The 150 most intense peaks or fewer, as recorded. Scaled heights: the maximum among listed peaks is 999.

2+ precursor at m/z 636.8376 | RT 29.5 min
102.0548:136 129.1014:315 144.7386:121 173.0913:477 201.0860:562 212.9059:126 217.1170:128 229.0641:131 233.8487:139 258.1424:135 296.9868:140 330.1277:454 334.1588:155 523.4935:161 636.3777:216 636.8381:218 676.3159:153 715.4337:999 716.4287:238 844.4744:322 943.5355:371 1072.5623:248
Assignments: imm(E) 102.0548, y1-H2O 129.1014, a2 173.0913, b2 201.0860, y2-H2O 258.1424, b3 330.1277, precursor²⁺ 636.8381, y6 715.4337, y7 844.4744, y8 943.5355
Potential peptides:
- AEEVEPLKTEK - 0.90
Modified residues: none
Calculated monoisotopic mass: 1271.6609 Da
Precursor mass error: -0.2 ppm
Cleavages seen: 4 of 10
Neutral mass: 1271.661 Da
Residues the ladder does not order: A1-E2, P6-K11

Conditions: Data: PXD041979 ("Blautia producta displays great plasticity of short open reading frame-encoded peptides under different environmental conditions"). Organism: Blautia producta ATCC 27340 = DSM 2950. Sample details: strain: DSM 2950; genome: CP039126; material: cells; time: exponential phase; medium: YCFA; extract: low-molecular-weight fraction, basic depletion (ACN/TEAB). Enzymatic digestion was performed using trypsin. The spectra were recorded with HCD fragmentation.